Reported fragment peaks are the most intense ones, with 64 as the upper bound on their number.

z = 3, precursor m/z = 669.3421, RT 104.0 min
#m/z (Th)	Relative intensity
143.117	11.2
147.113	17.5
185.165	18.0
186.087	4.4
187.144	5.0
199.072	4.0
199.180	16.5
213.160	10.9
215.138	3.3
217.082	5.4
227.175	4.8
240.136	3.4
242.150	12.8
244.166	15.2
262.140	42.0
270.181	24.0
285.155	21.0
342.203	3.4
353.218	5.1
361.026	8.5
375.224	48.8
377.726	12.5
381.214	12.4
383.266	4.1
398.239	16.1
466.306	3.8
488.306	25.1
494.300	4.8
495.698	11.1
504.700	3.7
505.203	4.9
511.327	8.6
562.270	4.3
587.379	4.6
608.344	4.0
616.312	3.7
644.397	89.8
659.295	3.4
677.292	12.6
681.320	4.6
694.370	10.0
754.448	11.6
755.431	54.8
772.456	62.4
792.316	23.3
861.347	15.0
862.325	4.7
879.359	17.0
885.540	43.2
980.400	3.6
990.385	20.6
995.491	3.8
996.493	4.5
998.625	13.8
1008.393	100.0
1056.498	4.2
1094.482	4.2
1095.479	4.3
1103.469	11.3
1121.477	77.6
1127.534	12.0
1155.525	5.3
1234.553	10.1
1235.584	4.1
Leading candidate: KTGGSMDDSELIQGVIIDK (secure, 99%)
Modified residues: none
Error: +0.3 ppm
Explained intensity: 85%
Backbone bonds with an ion: 13 of 18
Order not shown by the fragments: K1-M6
Peak labels: [(147.113, "y1"), (262.140, "y2"), (375.224, "y3"), (488.306, "y4"), (587.379, "y5"), (644.397, "y6"), (772.456, "y7"), (885.540, "y8"), (998.625, "y9"), (562.270, "b6"), (677.292, "b7"), (792.316, "b8"), (879.359, "b9"), (1008.393, "b10"), (504.700, "b10^2"), (1121.477, "b11"), (1234.553, "b12"), (754.448, "y7-18"), (755.431, "y7-17"), (377.726, "y7-18^2"), (861.347, "b9-18"), (862.325, "b9-17"), (990.385, "b10-18"), (495.698, "b10-18^2"), (1103.469, "b11-18"), (980.400, "a10"), (185.165, "internal VI-28"), (186.087, "internal QG"), (199.072, "internal SE-18"), (199.180, "internal LI-28"), (213.160, "internal VI"), (217.082, "internal SE"), (227.175, "internal LI"), (242.150, "internal IQ"), (270.181, "internal GVI"), (285.155, "internal QGV"), (342.203, "internal IID"), (383.266, "internal GVII"), (398.239, "internal IQGV")]

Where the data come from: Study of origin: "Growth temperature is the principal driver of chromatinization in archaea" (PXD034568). The protein sample was treated with trypsin for digestion. Data were collected with HCD fragmentation on Q Exactive.